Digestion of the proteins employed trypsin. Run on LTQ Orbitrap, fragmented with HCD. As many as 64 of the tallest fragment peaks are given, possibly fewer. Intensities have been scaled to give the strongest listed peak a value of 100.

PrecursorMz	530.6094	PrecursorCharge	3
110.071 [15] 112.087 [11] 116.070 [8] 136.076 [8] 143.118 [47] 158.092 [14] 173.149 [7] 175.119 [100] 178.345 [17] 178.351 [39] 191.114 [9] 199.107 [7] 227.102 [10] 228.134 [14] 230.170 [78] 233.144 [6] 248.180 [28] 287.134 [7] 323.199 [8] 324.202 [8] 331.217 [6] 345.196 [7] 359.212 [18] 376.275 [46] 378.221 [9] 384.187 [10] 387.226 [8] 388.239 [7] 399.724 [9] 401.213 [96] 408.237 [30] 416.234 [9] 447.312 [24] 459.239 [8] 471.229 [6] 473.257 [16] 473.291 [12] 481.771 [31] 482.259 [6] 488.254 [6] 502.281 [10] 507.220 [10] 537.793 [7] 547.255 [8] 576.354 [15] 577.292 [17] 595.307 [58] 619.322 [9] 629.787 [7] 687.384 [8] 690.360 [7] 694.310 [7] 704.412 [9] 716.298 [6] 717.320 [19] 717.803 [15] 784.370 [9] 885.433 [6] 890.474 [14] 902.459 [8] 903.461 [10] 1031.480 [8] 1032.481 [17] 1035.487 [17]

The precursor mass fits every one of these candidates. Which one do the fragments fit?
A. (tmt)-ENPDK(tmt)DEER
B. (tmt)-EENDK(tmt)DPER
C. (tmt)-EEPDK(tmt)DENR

(tmt)-EENDK(tmt)DPER, listed as B.

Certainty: 98%
Peak annotations: 175.119 y1 +R | 401.213 y3 +PE | 359.212 b1 +(tmt)-E | 488.254 b2 +E | 717.320 b4 +ND | 537.793 b5^2 +K(tmt) | 595.307 b6^2 +D | 158.092 y1-NH3 | 287.134 y2-NH3 | 384.187 y3-NH3 | 331.217 a1 | 112.087 imm. R-NH3 | 230.170 intact tag